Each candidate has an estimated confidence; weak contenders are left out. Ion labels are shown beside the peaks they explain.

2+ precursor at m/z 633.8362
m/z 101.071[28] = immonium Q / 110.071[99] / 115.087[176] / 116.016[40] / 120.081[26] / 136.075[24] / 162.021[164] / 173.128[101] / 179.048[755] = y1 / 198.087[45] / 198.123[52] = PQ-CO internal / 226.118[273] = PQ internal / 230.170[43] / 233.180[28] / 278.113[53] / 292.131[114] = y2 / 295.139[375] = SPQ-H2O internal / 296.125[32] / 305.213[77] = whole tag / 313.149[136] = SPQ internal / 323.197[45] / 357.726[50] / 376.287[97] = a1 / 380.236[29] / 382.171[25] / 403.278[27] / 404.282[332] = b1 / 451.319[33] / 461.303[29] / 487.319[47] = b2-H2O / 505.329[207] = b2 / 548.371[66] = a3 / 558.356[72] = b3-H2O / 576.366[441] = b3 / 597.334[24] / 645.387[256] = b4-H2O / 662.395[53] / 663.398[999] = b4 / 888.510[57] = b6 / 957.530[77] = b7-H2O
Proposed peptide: (tmtpro)-VTASPQSLC(cam), 0.99
Chemical formula: C47[13C]7H92N12[15N]2O18S
Theoretical neutral mass: 1265.6610 Da
Backbone bonds with an ion: 7 of 8
Protein match: Alpha-2-macroglobulin (A2M, Q7SIH1)
Protein positions: 587-595

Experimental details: The sample comes from Homo sapiens. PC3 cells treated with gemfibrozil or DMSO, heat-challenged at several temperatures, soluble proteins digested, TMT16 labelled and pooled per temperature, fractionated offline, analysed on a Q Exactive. Conditions of this sample: strain: PC3; fraction: 7. For digestion, trypsin was used. MS2 spectra: HCD, acquired on Q Exactive.